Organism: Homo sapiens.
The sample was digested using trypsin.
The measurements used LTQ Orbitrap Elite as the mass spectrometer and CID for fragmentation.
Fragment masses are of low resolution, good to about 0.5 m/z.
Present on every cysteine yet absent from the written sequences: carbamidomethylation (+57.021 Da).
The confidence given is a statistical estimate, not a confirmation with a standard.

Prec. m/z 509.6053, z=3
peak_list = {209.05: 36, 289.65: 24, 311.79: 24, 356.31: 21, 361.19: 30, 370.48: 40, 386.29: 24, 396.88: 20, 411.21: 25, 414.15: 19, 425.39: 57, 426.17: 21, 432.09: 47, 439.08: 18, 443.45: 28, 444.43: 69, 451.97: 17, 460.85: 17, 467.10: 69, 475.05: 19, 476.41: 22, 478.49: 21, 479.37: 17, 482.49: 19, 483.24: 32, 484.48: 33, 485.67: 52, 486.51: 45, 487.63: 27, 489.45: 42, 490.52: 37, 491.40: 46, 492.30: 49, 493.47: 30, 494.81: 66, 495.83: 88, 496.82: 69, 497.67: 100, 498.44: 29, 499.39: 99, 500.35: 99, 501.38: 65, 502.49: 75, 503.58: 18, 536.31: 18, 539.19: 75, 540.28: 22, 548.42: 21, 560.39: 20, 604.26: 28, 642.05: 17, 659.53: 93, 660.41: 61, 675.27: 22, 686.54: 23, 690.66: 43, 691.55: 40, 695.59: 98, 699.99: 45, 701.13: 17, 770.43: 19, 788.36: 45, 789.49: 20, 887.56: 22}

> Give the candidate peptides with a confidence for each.
HASDKTVEVKPGMK (0.99)

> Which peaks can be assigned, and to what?
209.05: b2
361.19: b7-H2O(2+)
370.48: b7(2+)
411.21: b4 or y11(3+)
414.15: y4-H2O
432.09: y4
444.43: y8(2+)
484.48: b9(2+)
494.81: y9(2+)
539.19: b5
540.28: b5 M+1
548.42: b10(2+)
560.39: y5
659.53: y6
690.66: b13(2+)
695.59: y13(2+)
788.36: y7
789.49: y7 M+1
887.56: y8

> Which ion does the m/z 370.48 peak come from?
Peak at m/z 370.48, assigned b7(2+): the first 7 residues (HASDKTV), charge 2+.

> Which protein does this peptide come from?
Histone acetyltransferase p300 (EP300, Q09472), residues 1327 to 1340.

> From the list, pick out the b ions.
b2, b5, b7, b9, b10 and b13.

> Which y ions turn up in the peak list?
y4, y5, y6, y7, y8, y9 and y13.